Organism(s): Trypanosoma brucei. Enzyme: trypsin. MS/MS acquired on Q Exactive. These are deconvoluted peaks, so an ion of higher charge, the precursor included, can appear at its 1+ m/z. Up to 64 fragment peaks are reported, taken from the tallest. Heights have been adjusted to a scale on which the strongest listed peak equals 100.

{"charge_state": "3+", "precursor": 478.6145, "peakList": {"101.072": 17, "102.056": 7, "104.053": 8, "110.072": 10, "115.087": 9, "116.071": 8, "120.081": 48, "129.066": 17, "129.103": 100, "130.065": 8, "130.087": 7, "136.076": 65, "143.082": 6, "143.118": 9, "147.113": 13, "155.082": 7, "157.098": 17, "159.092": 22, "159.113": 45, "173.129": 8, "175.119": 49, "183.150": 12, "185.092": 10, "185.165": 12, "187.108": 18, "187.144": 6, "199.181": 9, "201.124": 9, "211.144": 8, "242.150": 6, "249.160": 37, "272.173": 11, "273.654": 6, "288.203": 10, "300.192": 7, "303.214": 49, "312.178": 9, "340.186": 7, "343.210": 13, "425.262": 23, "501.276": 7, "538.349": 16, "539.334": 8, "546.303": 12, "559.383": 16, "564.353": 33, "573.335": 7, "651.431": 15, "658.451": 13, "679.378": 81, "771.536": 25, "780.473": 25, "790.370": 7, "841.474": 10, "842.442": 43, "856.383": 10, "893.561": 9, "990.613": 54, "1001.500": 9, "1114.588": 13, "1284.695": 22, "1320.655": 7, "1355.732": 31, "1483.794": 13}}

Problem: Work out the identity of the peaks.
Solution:
| m/z | ion |
|---|---|
| 175.119 | y1 |
| 312.178 | y2 |
| 425.262 | y3 |
| 538.349 | y4 |
| 651.431 | y5 |
| 780.473 | y6 |
| 893.561 | y7 |
| 990.613 | y8 |
| 102.056 | imm(E) |
| 104.053 | imm(M) |
| 110.072 | imm(H) |

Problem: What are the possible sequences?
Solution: MKPSPLELILHR, probability 99%

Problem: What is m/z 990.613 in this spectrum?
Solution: The signal at m/z 990.613 corresponds to y8, namely the last 8 residues (PLELILHR), charge 1+.